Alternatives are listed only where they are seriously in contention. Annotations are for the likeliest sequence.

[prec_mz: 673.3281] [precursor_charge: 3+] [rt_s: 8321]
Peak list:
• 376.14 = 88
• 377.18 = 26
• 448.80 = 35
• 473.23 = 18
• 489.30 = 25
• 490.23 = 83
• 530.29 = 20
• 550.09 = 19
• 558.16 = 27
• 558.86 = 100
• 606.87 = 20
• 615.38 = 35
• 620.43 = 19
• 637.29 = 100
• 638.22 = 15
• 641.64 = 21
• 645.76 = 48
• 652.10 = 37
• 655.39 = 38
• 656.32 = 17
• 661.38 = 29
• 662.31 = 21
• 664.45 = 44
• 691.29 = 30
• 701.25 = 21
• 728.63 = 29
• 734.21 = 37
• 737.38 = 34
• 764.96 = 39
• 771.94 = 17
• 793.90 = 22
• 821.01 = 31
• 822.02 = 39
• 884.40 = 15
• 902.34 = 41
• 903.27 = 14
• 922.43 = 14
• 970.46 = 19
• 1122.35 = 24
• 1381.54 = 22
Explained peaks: y1 at 376.14, y1 isotope at 377.18, y5++ at 448.80, y2-NH3 at 473.23, y2 at 490.23, y6++ at 530.29, y7++ at 558.86, y8++ at 615.38, y3 at 637.29, y3 isotope at 638.22, b11++ at 641.64, b12++ at 691.29, y10++ at 737.38, b13++ at 764.96, y11++ at 793.90, b14++ at 822.02, b8-H2O at 884.40, b8 at 902.34, b8 isotope at 903.27, b10 at 1122.35, b12 at 1381.54
Top candidate: TDSQLEDLGYC(cam)VFNK(tmt) (99%)
Mods: carbamidomethylation on C11 and a TMT 6/10/11-plex tag on K15
Formula: C85[13C]4H137N20[15N]O30S
Theoretical neutral mass: 2016.9665 Da
Bonds covered: 10 of 14
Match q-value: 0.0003
Measured neutral mass: 2016.962 Da
Order not fixed by the main ion series: T1-Q4, E6-D7

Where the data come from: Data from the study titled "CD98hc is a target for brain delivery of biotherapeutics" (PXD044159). The sample material stems from Homo sapiens. The study engineers an Fc-based transport vehicle binding CD98hc (SLC3A2) to carry antibodies across the blood-brain barrier, and characterises its kinetics and biodistribution in knock-in mice and cynomolgus monkeys. These runs are TMT-multiplexed proteomics of isolated brain vessels (capillaries), likely used to profile membrane transporter targets such as CD98hc at the blood-brain barrier. The runs are two TMT sets, each split into 8 high-pH fractions. Digested with trypsin. Note that the data were acquired on Orbitrap Fusion with CID fragmentation. The fragment scans are low resolution (about ±0.5 m/z).